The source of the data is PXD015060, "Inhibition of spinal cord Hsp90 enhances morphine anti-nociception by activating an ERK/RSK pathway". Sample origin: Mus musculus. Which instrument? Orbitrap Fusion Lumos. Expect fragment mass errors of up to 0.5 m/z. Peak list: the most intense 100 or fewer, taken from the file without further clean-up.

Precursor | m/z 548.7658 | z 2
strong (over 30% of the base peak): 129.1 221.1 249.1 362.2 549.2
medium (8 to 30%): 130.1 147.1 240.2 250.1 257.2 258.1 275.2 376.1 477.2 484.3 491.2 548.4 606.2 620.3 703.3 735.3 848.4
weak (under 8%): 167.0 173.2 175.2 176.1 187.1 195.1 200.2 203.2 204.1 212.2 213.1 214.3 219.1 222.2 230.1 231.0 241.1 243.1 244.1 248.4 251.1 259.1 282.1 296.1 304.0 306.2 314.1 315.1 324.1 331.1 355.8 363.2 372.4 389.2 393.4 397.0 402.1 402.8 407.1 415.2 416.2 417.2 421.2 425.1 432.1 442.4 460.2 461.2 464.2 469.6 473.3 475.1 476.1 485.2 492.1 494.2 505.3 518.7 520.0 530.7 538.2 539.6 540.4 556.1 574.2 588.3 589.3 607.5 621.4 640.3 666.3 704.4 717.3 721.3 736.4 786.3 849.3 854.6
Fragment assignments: y1 +K 147.1 | y2 +Q 275.2 | y3 +T 376.1 | y4 +T 477.2 | y5 +E 606.2 | y6 +E 735.3 | y7 +L 848.4 | b2 +[-17.0265]-QH 249.1 | b3 +L 362.2 | b4 +E 491.2 | b5 +E 620.3 | b6 +T 721.3 | y1-H2O 129.1 | y2-H2O 257.2 | y2-NH3 258.1 | y5-H2O 588.3 | y8-H2O^2 484.3 | b4-H2O 473.3 | b6-H2O 703.3 | a2 221.1 | b3 M+1 363.2 | b4 M+1 492.1 | b5 M+1 621.4 | y6 M+1 736.4 | y7 M+1 849.3
ID: [-17.0265]-QHLEETTQK
Reliability: 0.99
Theoretical neutral mass: 1095.5197 Da
Precursor error: -2.4 ppm
Share of listed intensity explained: 53%
Cleavages seen: 7 of 8
From protein: Nucleoprotein TPR (Tpr, F6ZDS4)
Protein positions: 1185-1193
Protein's organism: Mus musculus